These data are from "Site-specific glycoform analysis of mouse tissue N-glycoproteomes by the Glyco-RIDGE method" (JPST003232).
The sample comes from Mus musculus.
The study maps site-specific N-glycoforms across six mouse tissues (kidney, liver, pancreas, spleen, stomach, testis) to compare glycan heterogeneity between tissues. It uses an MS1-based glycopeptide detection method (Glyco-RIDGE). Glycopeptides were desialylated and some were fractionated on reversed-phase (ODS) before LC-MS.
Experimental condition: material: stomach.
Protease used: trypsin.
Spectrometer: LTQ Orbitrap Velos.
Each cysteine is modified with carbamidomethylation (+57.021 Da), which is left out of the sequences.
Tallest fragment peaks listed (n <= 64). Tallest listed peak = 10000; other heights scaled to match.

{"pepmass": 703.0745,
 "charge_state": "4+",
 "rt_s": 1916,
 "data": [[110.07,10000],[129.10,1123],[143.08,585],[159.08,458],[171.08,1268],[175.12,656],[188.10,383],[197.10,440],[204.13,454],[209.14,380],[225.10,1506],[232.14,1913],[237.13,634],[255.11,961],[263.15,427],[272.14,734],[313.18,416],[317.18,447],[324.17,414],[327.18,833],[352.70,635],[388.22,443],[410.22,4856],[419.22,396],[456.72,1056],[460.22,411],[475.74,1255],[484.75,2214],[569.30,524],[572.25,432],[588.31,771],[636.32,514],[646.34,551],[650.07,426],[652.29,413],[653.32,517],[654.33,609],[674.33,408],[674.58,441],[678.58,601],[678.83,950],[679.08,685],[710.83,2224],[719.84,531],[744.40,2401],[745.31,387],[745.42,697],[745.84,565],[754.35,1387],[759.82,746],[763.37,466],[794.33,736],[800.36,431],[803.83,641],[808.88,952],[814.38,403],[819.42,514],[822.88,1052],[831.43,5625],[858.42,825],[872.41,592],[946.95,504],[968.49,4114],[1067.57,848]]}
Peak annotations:
- y1+ +R, 175.12
- y2+ +G, 232.14
- y5+ +QVE, 588.31
- y7+ +GV, 744.40
- y8+ +S, 831.43
- y9+ +H, 968.49
- y9++, 484.75
- y10+ +V, 1067.57
- y18++, 946.95
- b2+ +DR, 272.14
- b4++ +PR, 263.15
- b5++ +Q, 327.18
- b13++, 759.82
- y9-H2O++, 475.74
- b2-NH3+, 255.11
- b5-NH3+, 636.32
- b7-H3PO4+, 819.42
- b7-H3PO4++, 410.22
- b12-H3PO4++, 653.32
- b13-H3PO4++, 710.83
- b14-H3PO4++, 754.35
- b14-H2O++, 794.33
- b15-H3PO4++, 822.88
- b16-H3PO4++, 872.41
- precursor-H3PO4++++, 678.58
- int(SH-CO), 197.10
- int(HV-CO), 209.14
- int(SH), 225.10
- int(HV), 237.13
- int(SHV), 324.17
- Imm-H, 110.07
- precursor-H3PO4++++ M+1, 678.83
- precursor-H3PO4++++ M+2, 679.08
Possible sequences:
- DRPRQPS(+79.97)PSQSSDSHVHSGVQVEGR: 95%
Modifications: phosphorylation on S7
Molecular formula: C110H178N41O44P
Calculated monoisotopic mass: 2808.2689 Da
Matched intensity: 75%
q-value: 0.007
Organism: Mus musculus
Observed mass: 2808.269 Da